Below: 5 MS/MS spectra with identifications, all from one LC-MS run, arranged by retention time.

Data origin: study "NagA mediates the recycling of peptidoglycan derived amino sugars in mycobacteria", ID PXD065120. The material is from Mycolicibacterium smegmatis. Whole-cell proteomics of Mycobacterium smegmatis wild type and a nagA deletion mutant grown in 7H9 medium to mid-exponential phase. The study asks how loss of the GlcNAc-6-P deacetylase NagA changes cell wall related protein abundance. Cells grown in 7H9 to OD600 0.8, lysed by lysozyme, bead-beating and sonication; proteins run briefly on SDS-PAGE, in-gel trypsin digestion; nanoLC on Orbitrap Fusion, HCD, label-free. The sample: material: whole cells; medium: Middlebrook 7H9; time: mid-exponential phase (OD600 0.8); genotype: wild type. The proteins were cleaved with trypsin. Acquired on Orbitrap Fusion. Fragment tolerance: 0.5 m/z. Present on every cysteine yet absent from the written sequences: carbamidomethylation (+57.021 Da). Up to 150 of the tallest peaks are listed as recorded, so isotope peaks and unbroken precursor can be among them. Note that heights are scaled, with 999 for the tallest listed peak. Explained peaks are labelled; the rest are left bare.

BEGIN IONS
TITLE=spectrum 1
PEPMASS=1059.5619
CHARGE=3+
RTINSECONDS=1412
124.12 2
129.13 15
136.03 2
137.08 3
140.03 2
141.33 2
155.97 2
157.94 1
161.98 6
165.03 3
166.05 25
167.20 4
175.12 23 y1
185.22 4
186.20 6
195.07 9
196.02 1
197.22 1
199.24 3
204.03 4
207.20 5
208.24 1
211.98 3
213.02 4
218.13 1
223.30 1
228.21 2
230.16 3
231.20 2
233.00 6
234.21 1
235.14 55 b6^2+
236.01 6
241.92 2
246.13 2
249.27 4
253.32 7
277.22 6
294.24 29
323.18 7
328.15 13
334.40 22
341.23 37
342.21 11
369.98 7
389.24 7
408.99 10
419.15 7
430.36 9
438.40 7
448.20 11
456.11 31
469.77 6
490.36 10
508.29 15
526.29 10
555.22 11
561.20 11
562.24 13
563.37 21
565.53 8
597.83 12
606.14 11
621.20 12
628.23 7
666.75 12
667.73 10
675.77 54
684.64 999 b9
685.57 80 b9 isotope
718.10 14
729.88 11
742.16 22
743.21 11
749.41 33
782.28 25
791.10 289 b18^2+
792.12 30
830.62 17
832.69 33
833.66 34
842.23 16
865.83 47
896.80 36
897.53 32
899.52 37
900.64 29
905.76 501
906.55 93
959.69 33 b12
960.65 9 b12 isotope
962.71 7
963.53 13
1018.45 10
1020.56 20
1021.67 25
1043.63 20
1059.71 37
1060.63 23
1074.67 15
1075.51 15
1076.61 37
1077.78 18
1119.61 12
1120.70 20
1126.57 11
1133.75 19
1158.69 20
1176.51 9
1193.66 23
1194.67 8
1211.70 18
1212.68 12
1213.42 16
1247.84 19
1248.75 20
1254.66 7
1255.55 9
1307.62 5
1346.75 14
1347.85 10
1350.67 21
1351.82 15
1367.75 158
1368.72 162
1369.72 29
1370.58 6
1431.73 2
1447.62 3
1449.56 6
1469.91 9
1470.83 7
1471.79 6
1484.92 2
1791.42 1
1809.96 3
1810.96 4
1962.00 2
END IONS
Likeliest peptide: GALGAVGTGAFGHTGGRLLQATAFGLSHIPDAR
Chance of being right: 90%

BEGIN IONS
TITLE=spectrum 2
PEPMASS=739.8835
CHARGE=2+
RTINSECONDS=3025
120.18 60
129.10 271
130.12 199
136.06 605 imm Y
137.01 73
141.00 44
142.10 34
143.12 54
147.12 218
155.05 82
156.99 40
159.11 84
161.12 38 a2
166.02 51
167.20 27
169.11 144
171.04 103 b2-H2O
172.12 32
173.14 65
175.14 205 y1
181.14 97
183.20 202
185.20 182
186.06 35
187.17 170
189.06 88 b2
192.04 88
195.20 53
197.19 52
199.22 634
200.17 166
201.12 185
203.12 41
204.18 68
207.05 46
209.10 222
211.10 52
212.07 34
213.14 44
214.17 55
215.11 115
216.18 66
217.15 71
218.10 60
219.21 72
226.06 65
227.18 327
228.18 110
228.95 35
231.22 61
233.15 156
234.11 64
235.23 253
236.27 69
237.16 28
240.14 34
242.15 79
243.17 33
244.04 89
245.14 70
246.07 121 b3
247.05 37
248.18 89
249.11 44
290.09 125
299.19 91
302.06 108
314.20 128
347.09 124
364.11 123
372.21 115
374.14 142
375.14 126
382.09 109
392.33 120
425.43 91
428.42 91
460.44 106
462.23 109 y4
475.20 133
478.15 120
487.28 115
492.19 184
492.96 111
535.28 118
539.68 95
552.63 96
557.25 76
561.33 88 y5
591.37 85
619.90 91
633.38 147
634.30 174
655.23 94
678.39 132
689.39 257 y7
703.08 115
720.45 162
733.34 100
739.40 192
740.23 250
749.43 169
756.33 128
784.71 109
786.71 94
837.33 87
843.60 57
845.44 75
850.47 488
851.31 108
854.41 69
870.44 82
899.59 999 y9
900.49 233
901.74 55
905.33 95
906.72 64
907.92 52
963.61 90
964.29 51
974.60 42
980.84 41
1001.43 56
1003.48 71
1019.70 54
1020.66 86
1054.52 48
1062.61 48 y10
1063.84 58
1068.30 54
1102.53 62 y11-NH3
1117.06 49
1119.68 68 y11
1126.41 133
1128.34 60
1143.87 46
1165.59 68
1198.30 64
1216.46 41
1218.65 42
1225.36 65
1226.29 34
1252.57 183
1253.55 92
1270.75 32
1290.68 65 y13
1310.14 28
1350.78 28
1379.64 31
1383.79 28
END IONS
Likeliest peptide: STGNGYPLGAVVTSR
Chance of being right: 99%
Species: Mycolicibacterium smegmatis

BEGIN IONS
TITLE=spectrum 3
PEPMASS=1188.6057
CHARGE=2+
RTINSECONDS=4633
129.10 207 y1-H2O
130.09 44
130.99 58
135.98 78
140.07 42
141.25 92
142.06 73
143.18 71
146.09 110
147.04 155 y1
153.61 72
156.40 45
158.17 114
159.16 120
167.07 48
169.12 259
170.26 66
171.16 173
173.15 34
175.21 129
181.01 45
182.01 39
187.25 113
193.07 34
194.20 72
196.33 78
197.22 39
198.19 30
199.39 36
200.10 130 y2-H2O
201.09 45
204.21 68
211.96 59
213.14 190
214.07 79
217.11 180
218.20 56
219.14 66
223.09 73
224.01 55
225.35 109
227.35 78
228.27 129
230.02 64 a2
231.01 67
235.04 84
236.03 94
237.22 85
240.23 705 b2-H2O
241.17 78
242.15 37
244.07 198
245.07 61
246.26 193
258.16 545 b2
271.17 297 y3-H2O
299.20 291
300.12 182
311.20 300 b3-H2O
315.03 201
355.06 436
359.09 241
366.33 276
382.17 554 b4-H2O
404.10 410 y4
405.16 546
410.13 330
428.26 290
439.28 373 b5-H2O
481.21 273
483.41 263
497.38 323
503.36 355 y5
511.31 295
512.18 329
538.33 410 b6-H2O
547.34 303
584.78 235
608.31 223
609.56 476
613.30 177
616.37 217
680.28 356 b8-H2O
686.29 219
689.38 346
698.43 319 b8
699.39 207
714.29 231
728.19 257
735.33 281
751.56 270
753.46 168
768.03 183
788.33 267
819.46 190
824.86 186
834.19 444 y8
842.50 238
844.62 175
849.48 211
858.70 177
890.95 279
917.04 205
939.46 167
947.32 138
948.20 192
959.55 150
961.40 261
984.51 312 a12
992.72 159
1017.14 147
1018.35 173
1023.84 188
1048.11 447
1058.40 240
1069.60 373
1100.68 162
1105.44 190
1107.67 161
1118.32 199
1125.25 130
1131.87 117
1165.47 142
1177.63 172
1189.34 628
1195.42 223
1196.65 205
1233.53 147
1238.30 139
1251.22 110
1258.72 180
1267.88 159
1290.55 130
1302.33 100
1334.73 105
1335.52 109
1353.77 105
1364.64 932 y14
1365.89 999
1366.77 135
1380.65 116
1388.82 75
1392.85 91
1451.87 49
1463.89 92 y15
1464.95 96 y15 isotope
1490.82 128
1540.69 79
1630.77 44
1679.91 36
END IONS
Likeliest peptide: EQAAGVAAASGVPASSTSLAFVDAAK
Chance of being right: 90%

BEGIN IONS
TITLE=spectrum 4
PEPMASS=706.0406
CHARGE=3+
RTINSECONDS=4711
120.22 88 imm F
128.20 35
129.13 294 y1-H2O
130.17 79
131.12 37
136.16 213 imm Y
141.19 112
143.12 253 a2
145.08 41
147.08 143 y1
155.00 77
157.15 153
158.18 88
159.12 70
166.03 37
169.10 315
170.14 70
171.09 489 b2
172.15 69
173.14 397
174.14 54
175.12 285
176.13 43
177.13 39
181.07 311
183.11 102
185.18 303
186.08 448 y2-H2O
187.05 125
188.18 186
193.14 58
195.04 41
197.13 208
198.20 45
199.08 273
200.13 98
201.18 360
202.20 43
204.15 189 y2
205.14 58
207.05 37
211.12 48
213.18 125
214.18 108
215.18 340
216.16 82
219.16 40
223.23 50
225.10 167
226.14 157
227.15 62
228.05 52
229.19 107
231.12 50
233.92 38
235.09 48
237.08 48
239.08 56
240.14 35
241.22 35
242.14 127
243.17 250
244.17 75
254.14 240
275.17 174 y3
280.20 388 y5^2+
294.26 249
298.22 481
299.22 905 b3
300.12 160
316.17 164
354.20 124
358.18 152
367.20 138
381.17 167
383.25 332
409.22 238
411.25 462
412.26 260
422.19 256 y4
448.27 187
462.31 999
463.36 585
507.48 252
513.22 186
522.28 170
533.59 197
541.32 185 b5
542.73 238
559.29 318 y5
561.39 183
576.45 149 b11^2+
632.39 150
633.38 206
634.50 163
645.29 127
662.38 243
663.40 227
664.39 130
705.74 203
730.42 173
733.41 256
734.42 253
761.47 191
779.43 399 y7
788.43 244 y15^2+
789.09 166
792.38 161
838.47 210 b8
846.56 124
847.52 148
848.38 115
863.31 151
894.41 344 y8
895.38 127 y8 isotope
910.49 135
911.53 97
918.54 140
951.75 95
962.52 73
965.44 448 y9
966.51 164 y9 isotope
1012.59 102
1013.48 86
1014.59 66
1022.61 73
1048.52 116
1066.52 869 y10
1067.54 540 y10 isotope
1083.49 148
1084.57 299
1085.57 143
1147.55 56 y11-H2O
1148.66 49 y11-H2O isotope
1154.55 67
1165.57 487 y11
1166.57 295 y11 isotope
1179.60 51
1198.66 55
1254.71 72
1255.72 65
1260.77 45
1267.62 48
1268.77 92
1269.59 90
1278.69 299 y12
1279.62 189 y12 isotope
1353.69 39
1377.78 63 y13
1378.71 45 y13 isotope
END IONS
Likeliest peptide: LGQLEPTVLVTADGYHFAGK
Chance of being right: 99%
Species: Mycolicibacterium smegmatis

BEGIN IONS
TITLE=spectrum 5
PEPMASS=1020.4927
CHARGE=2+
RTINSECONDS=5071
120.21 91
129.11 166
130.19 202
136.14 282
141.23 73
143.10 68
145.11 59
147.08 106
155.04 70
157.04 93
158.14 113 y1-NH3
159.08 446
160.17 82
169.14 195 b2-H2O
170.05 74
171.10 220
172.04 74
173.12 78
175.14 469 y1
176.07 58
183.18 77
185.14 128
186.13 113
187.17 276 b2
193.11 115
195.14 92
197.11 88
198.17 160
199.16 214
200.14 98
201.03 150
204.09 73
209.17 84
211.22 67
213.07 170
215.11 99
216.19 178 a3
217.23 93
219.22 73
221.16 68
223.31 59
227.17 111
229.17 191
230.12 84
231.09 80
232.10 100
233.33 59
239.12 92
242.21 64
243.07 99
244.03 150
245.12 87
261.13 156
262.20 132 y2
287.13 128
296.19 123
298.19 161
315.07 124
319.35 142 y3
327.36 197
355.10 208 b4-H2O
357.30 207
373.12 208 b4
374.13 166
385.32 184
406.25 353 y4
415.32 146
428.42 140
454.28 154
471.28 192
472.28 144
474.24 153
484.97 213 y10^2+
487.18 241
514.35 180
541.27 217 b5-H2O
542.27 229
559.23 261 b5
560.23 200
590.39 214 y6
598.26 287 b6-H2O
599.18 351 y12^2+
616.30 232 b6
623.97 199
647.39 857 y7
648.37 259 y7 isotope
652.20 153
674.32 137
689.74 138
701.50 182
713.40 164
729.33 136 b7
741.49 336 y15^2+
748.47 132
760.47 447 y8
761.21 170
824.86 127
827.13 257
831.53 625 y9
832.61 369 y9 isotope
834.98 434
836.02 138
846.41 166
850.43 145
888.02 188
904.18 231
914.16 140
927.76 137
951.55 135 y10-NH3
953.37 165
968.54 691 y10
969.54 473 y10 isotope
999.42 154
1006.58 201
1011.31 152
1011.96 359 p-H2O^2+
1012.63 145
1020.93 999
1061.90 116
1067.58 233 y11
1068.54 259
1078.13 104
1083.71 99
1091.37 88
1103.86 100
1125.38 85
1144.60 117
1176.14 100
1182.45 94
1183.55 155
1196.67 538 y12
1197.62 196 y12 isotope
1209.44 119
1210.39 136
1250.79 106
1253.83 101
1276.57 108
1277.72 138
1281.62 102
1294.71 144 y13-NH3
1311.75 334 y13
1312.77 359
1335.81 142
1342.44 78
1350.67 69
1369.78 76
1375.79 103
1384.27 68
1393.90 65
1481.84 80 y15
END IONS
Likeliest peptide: EGGEWGLDEVHALGALSGSR
Chance of being right: 99%
Species: Mycolicibacterium smegmatis